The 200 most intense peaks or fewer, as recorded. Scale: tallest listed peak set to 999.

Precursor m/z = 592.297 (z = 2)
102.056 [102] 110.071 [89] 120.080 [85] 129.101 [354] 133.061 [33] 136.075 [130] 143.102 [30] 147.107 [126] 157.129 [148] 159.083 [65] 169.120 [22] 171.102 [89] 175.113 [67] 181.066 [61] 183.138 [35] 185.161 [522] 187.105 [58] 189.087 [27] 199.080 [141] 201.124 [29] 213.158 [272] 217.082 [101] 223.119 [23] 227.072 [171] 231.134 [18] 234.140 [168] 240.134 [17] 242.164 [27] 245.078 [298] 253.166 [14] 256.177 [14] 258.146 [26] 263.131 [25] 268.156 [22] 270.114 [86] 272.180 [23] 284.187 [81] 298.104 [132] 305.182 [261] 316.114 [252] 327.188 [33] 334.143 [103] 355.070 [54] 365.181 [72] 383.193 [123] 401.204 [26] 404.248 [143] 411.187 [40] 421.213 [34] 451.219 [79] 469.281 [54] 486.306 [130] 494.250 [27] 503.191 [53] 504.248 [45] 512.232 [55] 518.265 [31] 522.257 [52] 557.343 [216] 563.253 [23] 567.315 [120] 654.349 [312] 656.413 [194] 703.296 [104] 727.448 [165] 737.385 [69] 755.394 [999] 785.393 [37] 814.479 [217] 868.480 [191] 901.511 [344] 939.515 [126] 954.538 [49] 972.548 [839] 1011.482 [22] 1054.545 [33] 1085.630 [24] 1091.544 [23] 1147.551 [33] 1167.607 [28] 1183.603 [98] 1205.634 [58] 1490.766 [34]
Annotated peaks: 305.182 is y3 +ASK, 404.248 is y4 +V, 567.315 is y5 +Y, 654.349 is y6 +S, 755.394 is y7 +T, 868.480 is y8 +I, 939.515 is y9 +A, 1054.545 is y10 +D, 245.078 is b2 +ED, 316.114 is b3 +A, 129.101 is y1-H2O, 737.385 is y7-H2O, 298.104 is b3-H2O, 411.187 is b4-H2O, 512.232 is b5-H2O, 102.056 is a1, 217.082 is a2, 240.134 is internal VAS-H2O, 258.146 is internal VAS, 401.204 is internal DAIT, 451.219 is internal TSYV, 136.075 is Imm-Y
Leading candidate: EDAITSYVASK
Chance of being right: 99%
Not ruled out: -
Formula: C51H82N12O20
Monoisotopic mass: 1182.5768 Da
Matched intensity: 40%
Backbone bonds with an ion: 8 of 10
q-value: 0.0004
Measured neutral mass: 1182.579 Da
Residues the ladder does not order: A9-K11

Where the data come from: enzyme=trypsin.